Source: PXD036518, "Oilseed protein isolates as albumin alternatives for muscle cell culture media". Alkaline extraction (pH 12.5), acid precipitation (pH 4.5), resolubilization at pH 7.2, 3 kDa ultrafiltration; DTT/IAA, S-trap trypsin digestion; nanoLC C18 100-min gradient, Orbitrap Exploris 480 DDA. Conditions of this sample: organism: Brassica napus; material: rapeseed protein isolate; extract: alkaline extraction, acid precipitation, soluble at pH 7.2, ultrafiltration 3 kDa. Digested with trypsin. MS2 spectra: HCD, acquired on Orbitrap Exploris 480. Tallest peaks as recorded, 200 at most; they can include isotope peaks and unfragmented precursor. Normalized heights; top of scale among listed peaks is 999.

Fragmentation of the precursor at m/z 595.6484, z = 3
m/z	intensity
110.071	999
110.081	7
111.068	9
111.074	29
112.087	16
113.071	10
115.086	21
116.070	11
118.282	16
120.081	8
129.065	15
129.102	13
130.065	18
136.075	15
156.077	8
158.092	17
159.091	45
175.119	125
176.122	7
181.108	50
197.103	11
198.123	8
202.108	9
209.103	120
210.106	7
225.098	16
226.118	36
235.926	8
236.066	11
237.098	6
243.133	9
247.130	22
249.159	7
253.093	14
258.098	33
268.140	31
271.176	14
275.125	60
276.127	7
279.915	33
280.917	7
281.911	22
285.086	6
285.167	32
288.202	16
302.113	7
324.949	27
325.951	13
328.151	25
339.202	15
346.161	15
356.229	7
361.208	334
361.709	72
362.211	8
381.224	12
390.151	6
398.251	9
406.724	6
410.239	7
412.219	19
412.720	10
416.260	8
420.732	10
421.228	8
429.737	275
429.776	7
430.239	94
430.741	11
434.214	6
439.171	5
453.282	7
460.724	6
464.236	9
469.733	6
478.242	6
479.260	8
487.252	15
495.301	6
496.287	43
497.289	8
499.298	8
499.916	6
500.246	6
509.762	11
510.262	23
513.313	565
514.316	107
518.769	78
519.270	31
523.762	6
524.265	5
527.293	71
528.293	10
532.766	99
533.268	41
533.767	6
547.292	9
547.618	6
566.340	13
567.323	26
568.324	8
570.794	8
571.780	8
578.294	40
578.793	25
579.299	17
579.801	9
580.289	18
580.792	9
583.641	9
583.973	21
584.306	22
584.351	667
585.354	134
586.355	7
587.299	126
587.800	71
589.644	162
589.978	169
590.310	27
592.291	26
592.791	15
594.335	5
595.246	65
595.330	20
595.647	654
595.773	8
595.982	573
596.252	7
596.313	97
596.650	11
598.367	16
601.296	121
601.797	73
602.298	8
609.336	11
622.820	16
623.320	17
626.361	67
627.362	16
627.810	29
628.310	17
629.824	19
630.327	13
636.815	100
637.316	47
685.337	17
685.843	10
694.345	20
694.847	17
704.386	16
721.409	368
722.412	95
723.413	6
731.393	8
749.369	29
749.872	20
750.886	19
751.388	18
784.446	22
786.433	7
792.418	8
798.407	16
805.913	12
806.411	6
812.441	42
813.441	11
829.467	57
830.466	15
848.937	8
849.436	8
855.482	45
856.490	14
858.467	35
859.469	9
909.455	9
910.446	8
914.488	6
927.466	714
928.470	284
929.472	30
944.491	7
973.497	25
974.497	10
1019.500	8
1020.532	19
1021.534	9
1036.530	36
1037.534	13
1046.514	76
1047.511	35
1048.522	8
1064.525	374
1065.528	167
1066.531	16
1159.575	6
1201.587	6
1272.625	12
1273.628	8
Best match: AGRIEVWDHHAPQLR (99%)
Modified residues: none; Chemical formula: C79H121N27O21; Matched intensity: 88%; Bonds covered: 13 of 14; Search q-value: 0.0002; Measured neutral mass: 1783.923 Da; Order not shown by the fragments: A1-G2
Fragment matches:
imm. H 110.07
imm. H 13C 111.07
imm. R-NH3 112.09
b2 129.07
y1-NH3 158.09
imm. W 159.09
y1 175.12
y1 13C 176.12
HA-CO internal 181.11
PQ-CO internal 198.12
HA internal 209.10
HA internal 13C 210.11
DH-CO internal 225.10
PQ internal 226.12
IE internal 243.13
HH-CO internal 247.13
DH internal 253.09
b3-NH3 268.14
y2-NH3 271.18
HH internal 275.13
HH internal 13C 276.13
b3 285.17
y2 288.20
WD internal 302.11
PQL internal 339.20
HHA internal 346.16
y6²⁺ 361.21
y6²⁺ 13C 361.71
y6²⁺ 13C2 362.21
b4-NH3 381.22
DHH internal 390.15
b4 398.25
b7²⁺ 406.72
APQL internal 410.24
y3 416.26
y7-NH3²⁺ 421.23
y7²⁺ 429.74
y7²⁺ 13C 430.24
y7²⁺ 13C2 430.74
HAPQ internal 434.21
WDH internal 439.17
b8²⁺ 464.24
y8-H2O²⁺ 478.24
y8²⁺ 487.25
y4-H2O 495.30
y4-NH3 496.29
y4-NH3 13C 497.29
a5 499.30
b5-NH3 510.26
y4 513.31
y4 13C 514.32
b9-H2O²⁺ 523.76
b9-H2O²⁺ 13C 524.27
b5 527.29
b5 13C 528.29
b9²⁺ 532.77
b9²⁺ 13C 533.27
b9²⁺ 13C2 533.77
y5-NH3 567.32
y5-NH3 13C 568.32
y9-NH3²⁺ 571.78
y9²⁺ 580.29
y9²⁺ 13C 580.79
y5 584.35
y5 13C 585.35
y5 13C2 586.36
precursor-H2O³⁺ 589.64
precursor-H2O³⁺ 13C 589.98
precursor-H2O³⁺ 13C2 590.31
b10-H2O²⁺ 592.29
b10-H2O²⁺ 13C 592.79
precursor³⁺ 595.65
precursor³⁺ 13C 595.98
precursor³⁺ 13C2 596.31
precursor³⁺ 13C3 596.65
a6 598.37
b10²⁺ 601.30
b10²⁺ 13C 601.80
b10²⁺ 13C2 602.30
b6-NH3 609.34
b6 626.36
b6 13C 627.36
b11-H2O²⁺ 627.81
b11-H2O²⁺ 13C 628.31
y10²⁺ 629.82
y10²⁺ 13C 630.33
b11²⁺ 636.82
b11²⁺ 13C 637.32
b12²⁺ 685.34
b12²⁺ 13C 685.84
y11²⁺ 694.35
y11²⁺ 13C 694.85
y6-NH3 704.39
y6 721.41
y6 13C 722.41
y6 13C2 723.41
b13²⁺ 749.37
b13²⁺ 13C 749.87
y12²⁺ 750.89
y12²⁺ 13C 751.39
a7 784.45
b14²⁺ 805.91
b14²⁺ 13C 806.41
b7 812.44
b7 13C 813.44
y14-NH3²⁺ 848.94
y14-NH3²⁺ 13C 849.44
y7 858.47
y7 13C 859.47
b8-H2O 909.46
b8-NH3 910.45
b8 927.47
b8 13C 928.47
b8 13C2 929.47
y8 973.50
y8 13C 974.50
a9 1036.53
a9 13C 1037.53
b9-H2O 1046.51
b9-H2O 13C 1047.51
b9-H2O 13C2 1048.52
b9 1064.53
b9 13C 1065.53
b9 13C2 1066.53
y9 1159.58
b10 1201.59
b11 1272.63
b11 13C 1273.63